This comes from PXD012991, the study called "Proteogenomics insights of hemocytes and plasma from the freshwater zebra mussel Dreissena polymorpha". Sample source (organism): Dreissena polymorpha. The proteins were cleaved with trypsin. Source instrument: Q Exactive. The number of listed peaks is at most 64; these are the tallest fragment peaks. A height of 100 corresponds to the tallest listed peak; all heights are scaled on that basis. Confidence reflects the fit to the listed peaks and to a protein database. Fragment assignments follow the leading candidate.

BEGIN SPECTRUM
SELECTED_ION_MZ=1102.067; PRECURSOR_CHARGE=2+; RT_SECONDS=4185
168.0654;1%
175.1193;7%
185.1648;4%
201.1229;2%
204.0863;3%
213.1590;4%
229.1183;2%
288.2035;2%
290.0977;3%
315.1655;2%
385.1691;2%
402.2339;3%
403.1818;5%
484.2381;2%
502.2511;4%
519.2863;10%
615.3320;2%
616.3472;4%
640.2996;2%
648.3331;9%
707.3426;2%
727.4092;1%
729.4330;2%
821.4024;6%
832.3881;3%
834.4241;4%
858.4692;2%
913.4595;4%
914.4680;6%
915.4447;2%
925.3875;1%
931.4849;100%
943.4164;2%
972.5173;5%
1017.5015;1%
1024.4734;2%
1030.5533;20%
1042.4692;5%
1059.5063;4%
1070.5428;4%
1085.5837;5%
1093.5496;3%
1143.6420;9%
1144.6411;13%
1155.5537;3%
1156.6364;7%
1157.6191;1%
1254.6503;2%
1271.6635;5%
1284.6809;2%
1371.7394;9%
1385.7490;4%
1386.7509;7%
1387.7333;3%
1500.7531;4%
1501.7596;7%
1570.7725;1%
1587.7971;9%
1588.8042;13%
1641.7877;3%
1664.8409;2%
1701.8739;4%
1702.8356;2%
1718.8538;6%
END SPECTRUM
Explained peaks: 315.1655 y3-NH3, 616.3472 y5, 729.4330 y6, 832.3881 b8, 858.4692 y7, 972.5173 y8, 1093.5496 parent-NH3++, 1156.6364 y10, 1284.6809 y11, 1371.7394 y12, 1570.7725 b15-NH3, 1587.7971 b15, 1588.8042 b15 iso1, 1718.8538 y15
Possible sequences: {"AVSNLESMSQALNELRQQGK": "90%"}
Monoisotopic mass: 2202.1063 Da | Matched intensity: 18% | Backbone bonds with an ion: 8 of 19 | Source protein: Vinculin (DPMN_012852, A0A9D4N7T8) | Protein positions: 304-323 | Species: Dreissena polymorpha | Residues the ladder does not order: A1-L5, E6-M8, A11-L12, R16-K20
Looks chimeric with: VLSSDLSDNQLVPSVEGSSIR (2+), giving 175.1193 y1, 213.1590 b2, 288.2035 y2, 502.2511 b5, 519.2863 y5, 615.3320 b6, 834.4241 y8, 931.4849 y9, 1030.5533 y10, 1500.7531 y14